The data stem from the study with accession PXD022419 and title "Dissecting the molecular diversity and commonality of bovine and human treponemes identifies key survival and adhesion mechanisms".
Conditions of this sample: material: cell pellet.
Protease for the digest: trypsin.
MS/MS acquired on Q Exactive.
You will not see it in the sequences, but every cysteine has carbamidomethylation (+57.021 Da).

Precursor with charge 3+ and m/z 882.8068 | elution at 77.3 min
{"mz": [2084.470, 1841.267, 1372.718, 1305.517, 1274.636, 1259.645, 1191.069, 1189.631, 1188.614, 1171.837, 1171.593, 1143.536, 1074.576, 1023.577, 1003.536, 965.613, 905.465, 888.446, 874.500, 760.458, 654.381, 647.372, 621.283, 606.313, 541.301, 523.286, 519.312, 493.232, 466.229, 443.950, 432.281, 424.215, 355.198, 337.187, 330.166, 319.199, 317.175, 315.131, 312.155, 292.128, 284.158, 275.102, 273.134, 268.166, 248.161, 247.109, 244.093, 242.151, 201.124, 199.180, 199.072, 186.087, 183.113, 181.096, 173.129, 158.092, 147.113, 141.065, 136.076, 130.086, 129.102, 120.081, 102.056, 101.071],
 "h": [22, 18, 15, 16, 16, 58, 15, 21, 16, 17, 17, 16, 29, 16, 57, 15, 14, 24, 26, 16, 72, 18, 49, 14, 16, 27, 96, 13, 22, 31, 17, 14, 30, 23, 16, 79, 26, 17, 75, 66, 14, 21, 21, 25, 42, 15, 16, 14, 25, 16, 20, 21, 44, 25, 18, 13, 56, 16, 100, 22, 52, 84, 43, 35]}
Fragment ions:
y(1) 147.113
y(2) 248.161
y(3) 319.199
y(4) 432.281
y(5) 519.312
y(6) 647.372
y(7) 760.458
y(8) 874.500
y(9) 1003.536
y(10) 1074.576
y(11) 1188.614
y(12) 1259.645
b(2) 201.124
b(3) 330.166
b(4) 493.232
b(5) 621.283
b(8) 888.446
y(1)-H2O 129.102
y(1)-NH3 130.086
y(11)-NH3 1171.593
b(2)-H2O 183.113
b(3)-H2O 312.155
a(2) 173.129
int. AN-CO 158.092
int. AN 186.087
int. LQ 242.151
int. EN 244.093
int. PGL 268.166
int. YQ 292.128
int. NAE 315.131
int. PGLS 355.198
int. PGLSSV 541.301
immonium Q 101.071
immonium E 102.056
immonium Y 136.076
Proposed sequence: LSEYQPGLSSVLIANAENLQSLATK - 0.99
Mods: none | Molecular formula: C116H192N30O40 | Cleavages seen: 17 of 24 | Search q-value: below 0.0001 | Observed mass: 2645.399 Da | Order taken from the database: L1-S2, P6-L8, S9-I13